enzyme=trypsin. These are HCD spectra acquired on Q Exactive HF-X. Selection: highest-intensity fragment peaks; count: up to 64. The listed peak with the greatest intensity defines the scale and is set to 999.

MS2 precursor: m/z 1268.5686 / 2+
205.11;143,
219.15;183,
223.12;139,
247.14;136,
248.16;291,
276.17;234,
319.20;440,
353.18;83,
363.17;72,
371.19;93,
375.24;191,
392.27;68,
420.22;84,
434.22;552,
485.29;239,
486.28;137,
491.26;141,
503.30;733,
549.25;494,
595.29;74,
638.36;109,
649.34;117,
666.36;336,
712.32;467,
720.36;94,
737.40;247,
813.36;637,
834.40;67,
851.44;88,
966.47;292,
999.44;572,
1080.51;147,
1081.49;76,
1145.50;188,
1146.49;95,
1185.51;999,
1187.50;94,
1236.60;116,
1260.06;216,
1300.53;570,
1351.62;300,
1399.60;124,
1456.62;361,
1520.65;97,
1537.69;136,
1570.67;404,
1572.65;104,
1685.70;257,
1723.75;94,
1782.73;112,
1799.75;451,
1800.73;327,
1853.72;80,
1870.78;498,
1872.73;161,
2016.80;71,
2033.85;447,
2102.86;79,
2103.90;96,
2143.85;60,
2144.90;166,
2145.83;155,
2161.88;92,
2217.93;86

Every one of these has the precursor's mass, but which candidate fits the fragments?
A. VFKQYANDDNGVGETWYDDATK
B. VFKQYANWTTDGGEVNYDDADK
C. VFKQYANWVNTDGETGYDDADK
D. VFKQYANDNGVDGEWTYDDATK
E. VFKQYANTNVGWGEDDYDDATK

Answer: D
The matched b and y ions number 25 for A, 12 for B, 12 for C, 31 for D and 18 for E.

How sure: high, 99%
Annotation: {"a2": 219.15, "b2": 247.14, "y2": 248.16, "internal FK": 276.17, "y3": 319.20, "internal QYA": 363.17, "b3": 375.24, "internal KQY": 420.22, "y4": 434.22, "b4-H2O": 485.29, "b4-NH3": 486.28, "internal KQYA": 491.26, "b4": 503.30, "y5": 549.25, "b5-NH3": 649.34, "b5": 666.36, "y6": 712.32, "b6": 737.40, "y7": 813.36, "b7": 851.44, "b8": 966.47, "y8": 999.44, "b9": 1080.51, "y20^2": 1145.50, "y10": 1185.51, "b11": 1236.60, "prec-NH3^2": 1260.06, "y11": 1300.53, "b12": 1351.62, "y12": 1399.60, "y13": 1456.62, "b14-NH3": 1520.65, "b14": 1537.69, "y14": 1570.67, "y15": 1685.70, "b15": 1723.75, "y16-NH3": 1782.73, "y16": 1799.75, "y17": 1870.78, "y18-NH3": 2016.80, "y18": 2033.85, "y19": 2161.88, "b19": 2217.93}